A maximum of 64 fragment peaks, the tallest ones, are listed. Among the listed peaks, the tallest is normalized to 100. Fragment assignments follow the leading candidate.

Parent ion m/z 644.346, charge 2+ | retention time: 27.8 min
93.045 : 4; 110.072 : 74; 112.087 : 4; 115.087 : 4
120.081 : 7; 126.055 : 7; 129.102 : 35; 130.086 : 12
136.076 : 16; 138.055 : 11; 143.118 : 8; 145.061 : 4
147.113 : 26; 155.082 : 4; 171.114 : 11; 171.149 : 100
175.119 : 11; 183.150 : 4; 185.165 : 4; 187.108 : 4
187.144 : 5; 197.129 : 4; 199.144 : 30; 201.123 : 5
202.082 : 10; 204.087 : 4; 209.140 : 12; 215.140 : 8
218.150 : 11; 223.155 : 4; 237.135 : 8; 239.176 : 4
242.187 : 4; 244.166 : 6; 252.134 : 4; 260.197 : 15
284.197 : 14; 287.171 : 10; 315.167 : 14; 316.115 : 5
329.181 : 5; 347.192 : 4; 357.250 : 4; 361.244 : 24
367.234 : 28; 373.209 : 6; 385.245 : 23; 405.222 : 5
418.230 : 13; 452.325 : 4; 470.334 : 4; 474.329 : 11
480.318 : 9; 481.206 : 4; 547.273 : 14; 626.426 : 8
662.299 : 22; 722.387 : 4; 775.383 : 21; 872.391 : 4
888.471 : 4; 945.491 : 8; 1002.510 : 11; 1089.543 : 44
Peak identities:
- 147.113: y1
- 218.150: y2
- 347.192: y3
- 418.230: y4
- 547.273: y5
- 662.299: y6
- 775.383: y7
- 888.471: y8
- 945.491: y9
- 1002.510: y10
- 1089.543: y11
- 199.144: b2
- 129.102: y1-H2O
- 130.086: y1-NH3
- 201.123: y2-NH3
- 329.181: y3-H2O
- 171.149: a2
- 143.118: internal GL-CO
- 145.061: internal SG
- 171.114: internal GL
- 187.108: internal VS
- 202.082: internal SGG
- 284.197: internal GLI
- 315.167: internal SGGL
- 316.115: internal DEA
Shortlist: {"VVSGGLIDEAEAK": "99%"}
Modifications: none
Calculated mass: 1286.6718 Da
Backbone bonds with an ion: 11 of 12
Order taken from the database: none

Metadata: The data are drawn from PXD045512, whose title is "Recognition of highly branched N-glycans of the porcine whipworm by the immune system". Species: Trichuris suis. Proteins were subjected to digestion with trypsin. The data come from Q Exactive.